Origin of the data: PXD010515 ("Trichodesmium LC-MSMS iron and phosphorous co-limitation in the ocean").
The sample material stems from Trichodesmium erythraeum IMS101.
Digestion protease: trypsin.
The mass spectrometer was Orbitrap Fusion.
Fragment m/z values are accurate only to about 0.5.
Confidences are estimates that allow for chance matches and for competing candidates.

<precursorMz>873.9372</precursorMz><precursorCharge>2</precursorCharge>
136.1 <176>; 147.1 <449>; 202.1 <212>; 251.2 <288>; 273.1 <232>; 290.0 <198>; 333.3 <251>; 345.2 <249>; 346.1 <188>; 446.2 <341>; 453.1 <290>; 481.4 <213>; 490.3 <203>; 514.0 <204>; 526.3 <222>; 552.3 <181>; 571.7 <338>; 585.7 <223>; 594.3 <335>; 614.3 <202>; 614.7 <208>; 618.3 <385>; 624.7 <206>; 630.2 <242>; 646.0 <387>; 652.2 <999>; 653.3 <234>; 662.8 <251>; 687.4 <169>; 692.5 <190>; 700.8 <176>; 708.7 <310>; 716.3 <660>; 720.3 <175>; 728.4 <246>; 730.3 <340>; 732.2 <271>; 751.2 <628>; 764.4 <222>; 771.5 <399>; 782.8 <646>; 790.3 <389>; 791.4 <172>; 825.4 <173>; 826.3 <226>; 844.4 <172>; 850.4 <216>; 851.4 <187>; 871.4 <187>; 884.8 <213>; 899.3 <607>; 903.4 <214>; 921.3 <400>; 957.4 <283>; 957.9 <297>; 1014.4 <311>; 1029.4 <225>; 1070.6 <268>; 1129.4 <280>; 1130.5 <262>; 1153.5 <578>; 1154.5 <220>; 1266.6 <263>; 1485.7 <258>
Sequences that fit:
1. SNAAHLSYLGDATLGEK, almost certain
Modified residues: none
Formula: C75H119N21O27
Error: +0.8 ppm
Share of listed intensity explained: 32%
Bonds covered: 11 of 16
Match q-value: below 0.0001
From protein: Bifunctional protein GlmU (glmU, Q118R6)
Organism: Trichodesmium erythraeum
Neutral mass: 1745.860 Da
Order not shown by the fragments: S1-N2, A4-H5, S7-Y8, A12-T13, G15-E16
Assigned peaks:
* 136.1 = imm(Y)
* 147.1 = y1
* 202.1 = b2
* 273.1 = b3
* 333.3 = y3
* 446.2 = y4
* 453.1 = a5
* 481.4 = b5
* 594.3 = b6
* 618.3 = y6
* 790.3 = y8
* 791.4 = y8 M+1
* 826.3 = b8-H2O
* 844.4 = b8
* 903.4 = y9
* 957.4 = b9
* 1014.4 = b10
* 1129.4 = b11
* 1153.5 = y11
* 1154.5 = y11 M+1
* 1266.6 = y12